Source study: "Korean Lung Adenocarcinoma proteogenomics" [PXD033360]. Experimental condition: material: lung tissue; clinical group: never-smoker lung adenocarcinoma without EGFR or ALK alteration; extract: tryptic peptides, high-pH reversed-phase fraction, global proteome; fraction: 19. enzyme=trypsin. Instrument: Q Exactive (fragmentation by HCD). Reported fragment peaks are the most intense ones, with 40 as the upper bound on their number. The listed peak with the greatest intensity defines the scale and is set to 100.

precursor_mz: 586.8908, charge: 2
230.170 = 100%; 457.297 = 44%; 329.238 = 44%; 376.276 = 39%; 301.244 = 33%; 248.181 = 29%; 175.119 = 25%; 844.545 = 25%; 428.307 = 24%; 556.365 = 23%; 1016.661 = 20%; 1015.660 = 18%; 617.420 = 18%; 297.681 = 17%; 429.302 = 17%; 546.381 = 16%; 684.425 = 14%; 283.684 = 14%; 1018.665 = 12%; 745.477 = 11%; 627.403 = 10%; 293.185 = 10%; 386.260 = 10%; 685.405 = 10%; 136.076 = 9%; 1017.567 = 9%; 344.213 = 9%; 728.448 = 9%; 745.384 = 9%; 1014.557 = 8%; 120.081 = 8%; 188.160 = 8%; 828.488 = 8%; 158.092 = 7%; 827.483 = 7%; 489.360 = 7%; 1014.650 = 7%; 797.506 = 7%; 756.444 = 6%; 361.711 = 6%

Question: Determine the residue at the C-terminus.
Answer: Lysine, i.e. K.

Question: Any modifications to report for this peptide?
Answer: Yes, a TMT 6/10/11-plex tag on the N-terminus and a TMT 6/10/11-plex tag on K7.

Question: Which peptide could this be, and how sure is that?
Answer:
#1 [+229.1629]-VVQAGLK[+229.1629] (prob. 0.99)

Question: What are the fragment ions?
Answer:
230.170	tag ion
301.244	a1
329.238	b1
376.276	y1
428.307	b2
489.360	y2
546.381	y3
556.365	b3
617.420	y4
627.403	b4
684.425	b5
728.448	y5-17
745.477	y5
797.506	b6
844.545	y6

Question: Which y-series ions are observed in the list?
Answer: y1, y2, y3, y4, y5 and y6.